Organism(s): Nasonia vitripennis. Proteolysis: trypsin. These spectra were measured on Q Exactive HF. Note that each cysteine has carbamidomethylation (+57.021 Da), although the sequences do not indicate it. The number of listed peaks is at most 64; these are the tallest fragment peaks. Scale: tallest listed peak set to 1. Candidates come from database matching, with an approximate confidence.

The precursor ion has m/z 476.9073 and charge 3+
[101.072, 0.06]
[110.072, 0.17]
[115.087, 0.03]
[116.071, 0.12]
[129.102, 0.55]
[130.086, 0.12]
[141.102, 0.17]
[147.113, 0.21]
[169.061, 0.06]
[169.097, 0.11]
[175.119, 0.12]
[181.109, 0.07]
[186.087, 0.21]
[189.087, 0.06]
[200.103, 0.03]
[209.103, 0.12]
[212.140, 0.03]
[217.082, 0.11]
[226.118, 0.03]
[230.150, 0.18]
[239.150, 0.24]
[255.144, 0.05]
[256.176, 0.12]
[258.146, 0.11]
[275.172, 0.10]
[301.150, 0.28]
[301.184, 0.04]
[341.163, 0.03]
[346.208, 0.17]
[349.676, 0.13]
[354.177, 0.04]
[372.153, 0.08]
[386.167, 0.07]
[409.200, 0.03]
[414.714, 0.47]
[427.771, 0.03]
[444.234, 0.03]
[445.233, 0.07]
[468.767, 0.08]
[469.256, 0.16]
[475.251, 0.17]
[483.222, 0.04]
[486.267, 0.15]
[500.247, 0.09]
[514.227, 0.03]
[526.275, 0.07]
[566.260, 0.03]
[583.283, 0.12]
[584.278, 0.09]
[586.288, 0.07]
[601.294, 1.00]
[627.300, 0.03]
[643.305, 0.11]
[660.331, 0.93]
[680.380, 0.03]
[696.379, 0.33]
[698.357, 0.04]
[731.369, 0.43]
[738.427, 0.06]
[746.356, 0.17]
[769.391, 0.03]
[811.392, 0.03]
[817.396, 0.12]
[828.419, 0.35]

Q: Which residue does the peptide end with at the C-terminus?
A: K (lysine).

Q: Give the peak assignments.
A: 147.113 -> y1+ +K, 275.172 -> y2+ +Q, 346.208 -> y3+ +A, 475.251 -> y4+ +E, 660.331 -> y6+ +GQ, 731.369 -> y7+ +A, 828.419 -> y8+ +P, 414.714 -> y8++, 230.150 -> b2+ +TK, 301.184 -> b3+ +A, 486.267 -> b5+ +NA, 601.294 -> b6+ +D, 301.150 -> b6++, 349.676 -> b7++ +P, 769.391 -> b8+ +A, 129.102 -> y1-H2O+, 130.086 -> y1-NH3+, 258.146 -> y2-NH3+, 586.288 -> y5-NH3+, 643.305 -> y6-NH3+, 811.392 -> y8-NH3+, 212.140 -> b2-H2O+, 583.283 -> b6-H2O+, 341.163 -> b7-NH3++, 141.102 -> int. PA-CO, 169.097 -> int. PA, 186.087 -> int. AN, 200.103 -> int. AQ, 226.118 -> int. PAG, 354.177 -> int. PAGQ, 372.153 -> int. ANAD, 386.167 -> int. AGQE, 483.222 -> int. PAGQE, 101.072 -> imm(Q)

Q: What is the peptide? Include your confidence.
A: TKANADPAGQEAQK
Match probability: 0.99

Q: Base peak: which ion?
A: m/z 601.294 is assigned as b6+, that is, the first 6 residues (TKANAD), charge 1+.